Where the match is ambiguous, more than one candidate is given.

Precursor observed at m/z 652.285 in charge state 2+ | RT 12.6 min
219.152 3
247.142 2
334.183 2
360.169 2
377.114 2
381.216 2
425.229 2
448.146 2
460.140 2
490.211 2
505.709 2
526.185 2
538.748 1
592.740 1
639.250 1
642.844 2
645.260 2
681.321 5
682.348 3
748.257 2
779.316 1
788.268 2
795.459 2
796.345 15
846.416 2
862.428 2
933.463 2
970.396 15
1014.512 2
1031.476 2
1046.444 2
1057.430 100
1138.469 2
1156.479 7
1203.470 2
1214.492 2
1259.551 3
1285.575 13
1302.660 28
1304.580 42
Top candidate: FVSC[Propionamide]DADNAYK (good)
Mods: propionamide on C4; Formula: C56H82N14O20S; Share of listed intensity explained: 55%; Bonds covered: 6 of 10; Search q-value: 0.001; Precursor neutral mass: 1302.555 Da; Residues the ladder does not order: A6-N8, A9-K11
Annotated peaks:
219.152 3 a2
247.142 2 b2
334.183 2 ?
360.169 2 ?
377.114 2 internal-SC[Propionamide]D
381.216 2 y3
425.229 2 ?
448.146 2 ?
460.140 2 ?
490.211 2 b4-H2O
505.709 2 ?
526.185 2 ?
538.748 1 ?
592.740 1 ?
639.250 1 ?
642.844 2 ?
645.260 2 ?
681.321 5 y6
682.348 3 ?
748.257 2 ?
779.316 1 y7-NH3
788.268 2 ?
795.459 2 ?
796.345 15 y7
846.416 2 ?
862.428 2 ?
933.463 2 ?
970.396 15 y8
1014.512 2 ?
1031.476 2 ?
1046.444 2 ?
1057.430 100 y9
1138.469 2 y10-H2O
1156.479 7 y10
1203.470 2 ?
1214.492 2 ?
1259.551 3 ?
1285.575 13 ?
1302.660 28 ?
1304.580 42 ?

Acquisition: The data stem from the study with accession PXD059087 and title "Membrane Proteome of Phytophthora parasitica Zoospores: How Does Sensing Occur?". Sample species: Phytophthora nicotianae. Conditions of this sample: material: zoospore flagella membrane fraction; time: zoospore stage; medium: V8 liquid medium, then 2% water agar for 7 days, zoospores released in water; extract: membrane-enriched (Mem-PER), SDS-PAGE gel band in-gel tryptic digest. Protein cleavage by trypsin. Instrument | timsTOF Pro.